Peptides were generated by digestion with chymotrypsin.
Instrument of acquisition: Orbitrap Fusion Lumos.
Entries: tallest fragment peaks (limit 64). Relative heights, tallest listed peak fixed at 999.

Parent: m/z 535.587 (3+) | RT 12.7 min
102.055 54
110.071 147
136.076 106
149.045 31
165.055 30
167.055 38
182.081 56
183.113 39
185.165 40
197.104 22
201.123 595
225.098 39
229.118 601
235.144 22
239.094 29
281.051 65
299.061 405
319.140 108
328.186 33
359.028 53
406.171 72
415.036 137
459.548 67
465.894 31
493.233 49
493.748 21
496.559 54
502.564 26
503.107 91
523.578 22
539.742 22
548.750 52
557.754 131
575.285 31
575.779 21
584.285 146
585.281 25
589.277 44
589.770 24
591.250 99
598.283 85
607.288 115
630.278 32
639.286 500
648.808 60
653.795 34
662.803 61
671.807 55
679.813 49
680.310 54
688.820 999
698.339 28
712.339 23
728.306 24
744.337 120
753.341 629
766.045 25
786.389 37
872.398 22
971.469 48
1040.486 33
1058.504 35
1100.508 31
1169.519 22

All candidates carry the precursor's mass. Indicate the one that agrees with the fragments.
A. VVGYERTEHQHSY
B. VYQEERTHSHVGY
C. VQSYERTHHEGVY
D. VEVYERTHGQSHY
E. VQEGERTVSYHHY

VEVYERTHGQSHY, candidate D.

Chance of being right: 99%
Ion assignments:
102.055 → imm. E
110.071 → imm. H
136.076 → imm. Y
182.081 → y1
197.104 → int SH-CO
201.123 → a2
225.098 → int SH
229.118 → b2
319.140 → y2
328.186 → b3
406.171 → y3
459.548 → y11³⁺
493.233 → y8²⁺
502.564 → y12³⁺
548.750 → y9-H2O²⁺
557.754 → y9²⁺
591.250 → y5
630.278 → y10-H2O²⁺
639.286 → y10²⁺
679.813 → y11-H2O²⁺
680.310 → y11-NH3²⁺
688.820 → y11²⁺
712.339 → b12²⁺
728.306 → y6
744.337 → y12-H2O²⁺
753.341 → y12²⁺